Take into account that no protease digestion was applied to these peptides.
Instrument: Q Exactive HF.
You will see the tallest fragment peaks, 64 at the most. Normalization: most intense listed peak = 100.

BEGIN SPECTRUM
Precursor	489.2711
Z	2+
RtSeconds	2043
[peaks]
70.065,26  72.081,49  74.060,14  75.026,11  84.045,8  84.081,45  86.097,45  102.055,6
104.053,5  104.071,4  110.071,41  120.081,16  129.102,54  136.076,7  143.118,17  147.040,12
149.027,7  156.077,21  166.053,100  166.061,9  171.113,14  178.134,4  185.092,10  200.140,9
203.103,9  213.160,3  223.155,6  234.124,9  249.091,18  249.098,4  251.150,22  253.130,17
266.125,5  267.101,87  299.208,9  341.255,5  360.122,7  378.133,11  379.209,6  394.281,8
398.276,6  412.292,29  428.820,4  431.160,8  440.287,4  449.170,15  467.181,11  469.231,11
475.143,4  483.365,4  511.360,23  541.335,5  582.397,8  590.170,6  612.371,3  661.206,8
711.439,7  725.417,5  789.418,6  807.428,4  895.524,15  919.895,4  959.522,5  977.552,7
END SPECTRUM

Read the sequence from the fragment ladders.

The neutral mass calculated from the precursor m/z 489.2711 and charge 2+ is 976.528 Da.

y series, read from the C-terminus, beginning at water plus a proton (19.018):
y1 166.053: +147.035 = M(+15.99)
y2 267.101: +101.048 = T
y4 467.181: +200.080 = tentatively A + E, or C + P, order unknown
y(n) 807.428: +340.247 = residues left unassigned
Last y -> MH+ (whole peptide): 170.11 = tentatively A + V, or G + L/I, order unknown

b ions read from the N-terminal end; the starting point is a proton (1.007):
b2 171.113: +170.106 = tentatively A + V, or G + L/I, order unknown
b3 299.208: +128.095 = K
b4 412.292: +113.084 = L/I
b5 511.360: +99.068 = V
b6 582.397: +71.037 = A
b7 711.439: +129.042 = E
Remaining mass between the last b ion and MH+ - H2O: 248.09 = tentatively M(+15.99) + T, order unknown

From these steps alone: [170.106]KLVAETM[+15.9949]. Read L as L or I.

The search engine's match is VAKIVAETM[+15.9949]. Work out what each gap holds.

170.106 Da is VA, whose residues add up to 170.106.
Peptide mass: 976.526 Da (calculated).

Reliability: almost certain
Labelled peaks: 166.053 is y1 +M[+15.9949], 267.101 is y2 +T, 467.181 is y4 +AE, 807.428 is y7 +KIV, 171.113 is b2 +VA, 299.208 is b3 +K, 412.292 is b4 +I, 511.360 is b5 +V, 582.397 is b6 +A, 711.439 is b7 +E, 203.103 is y2-64, 249.091 is y2-18, 378.133 is y3-18, 449.170 is y4-18, 789.418 is y7-18, 394.281 is b4-18, 143.118 is a2, 483.365 is a5, 200.140 is int AK, 213.160 is int IV, 341.255 is int KIV, 72.081 is imm V, 74.060 is imm T, 84.045 is imm E-18, 84.081 is imm K-17, 86.097 is imm L/I, 102.055 is imm E, 104.053 is imm M